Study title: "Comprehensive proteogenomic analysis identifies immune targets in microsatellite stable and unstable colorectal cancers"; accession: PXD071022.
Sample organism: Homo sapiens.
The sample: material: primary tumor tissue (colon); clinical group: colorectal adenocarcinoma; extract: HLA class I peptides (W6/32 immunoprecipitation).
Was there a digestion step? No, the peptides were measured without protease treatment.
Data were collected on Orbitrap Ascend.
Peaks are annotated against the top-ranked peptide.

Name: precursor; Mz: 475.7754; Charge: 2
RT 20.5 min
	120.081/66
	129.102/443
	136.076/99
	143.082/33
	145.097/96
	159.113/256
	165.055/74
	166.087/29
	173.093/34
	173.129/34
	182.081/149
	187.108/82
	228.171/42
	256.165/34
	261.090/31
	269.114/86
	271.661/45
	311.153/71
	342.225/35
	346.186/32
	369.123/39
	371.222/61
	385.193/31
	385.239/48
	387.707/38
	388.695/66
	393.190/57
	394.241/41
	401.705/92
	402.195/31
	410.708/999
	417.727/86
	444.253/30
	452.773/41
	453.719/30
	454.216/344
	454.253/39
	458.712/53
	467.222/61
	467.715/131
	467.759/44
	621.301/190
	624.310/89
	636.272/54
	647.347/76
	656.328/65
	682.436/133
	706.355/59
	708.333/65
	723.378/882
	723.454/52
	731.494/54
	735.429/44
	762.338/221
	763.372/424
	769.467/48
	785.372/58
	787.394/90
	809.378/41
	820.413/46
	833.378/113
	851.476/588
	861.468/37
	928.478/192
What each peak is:
182.081 → y(1) +Y
269.114 → y(2) +S
624.310 → y(5) +RAQ
723.378 → y(6) +V
851.476 → y(7) +K
228.171 → b(2) +VK
682.436 → b(6)
769.467 → b(7) +S
385.239 → b(7)++
706.355 → y(6)-NH3
417.727 → y(7)-NH3++
136.076 → immonium Y
Plausible peptides:
1. VKVRAQSY | 99%
Calculated monoisotopic mass: 949.5345 Da; Precursor mass error: +1.8 ppm; Matched intensity: 30%; Protein match: Lysine-specific demethylase 5A (KDM5A, P29375); Organism: Homo sapiens; Neutral mass: 949.536 Da; Order not shown by the fragments: R4-Q6